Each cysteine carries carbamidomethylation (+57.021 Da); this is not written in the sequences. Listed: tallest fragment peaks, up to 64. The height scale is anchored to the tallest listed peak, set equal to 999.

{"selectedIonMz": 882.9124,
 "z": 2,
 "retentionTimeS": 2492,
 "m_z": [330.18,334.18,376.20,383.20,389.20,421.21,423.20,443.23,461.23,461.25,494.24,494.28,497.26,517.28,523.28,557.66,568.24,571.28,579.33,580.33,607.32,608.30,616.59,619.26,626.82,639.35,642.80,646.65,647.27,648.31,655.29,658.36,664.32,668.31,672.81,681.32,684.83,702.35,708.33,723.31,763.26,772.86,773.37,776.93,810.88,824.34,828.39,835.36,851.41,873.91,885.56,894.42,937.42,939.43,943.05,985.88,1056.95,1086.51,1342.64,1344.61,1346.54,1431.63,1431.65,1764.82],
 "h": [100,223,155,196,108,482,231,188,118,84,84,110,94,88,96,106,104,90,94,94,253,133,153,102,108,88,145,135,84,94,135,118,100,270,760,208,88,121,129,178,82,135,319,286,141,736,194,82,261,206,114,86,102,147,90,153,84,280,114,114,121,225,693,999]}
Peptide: GYLSPYFITNADKM[Oxidation]E
Reliability: secure, 99%
Formula: C80H117N17O26S; Monoisotopic mass: 1763.8076 Da; Backbone bonds with an ion: 8 of 14; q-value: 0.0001; Species: Caulobacter vibrioides; Cleavage: one end was not made by the enzyme
Fragment ions: 723.31 y6, 824.34 y7, 937.42 y8, 1344.61 y11, 672.81 y11(2+), 1431.65 y12, 772.86 y13(2+), 334.18 b3, 421.21 b4, 681.32 b6, 828.39 b7, 1342.64 b12, 873.91 precursor-18(2+), 1764.82 precursor

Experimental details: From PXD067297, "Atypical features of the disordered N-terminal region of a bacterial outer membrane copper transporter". The sample was taken from Caulobacter vibrioides NA1000. Proteins were digested with trypsin. Mass spectrometer used: timsTOF Pro.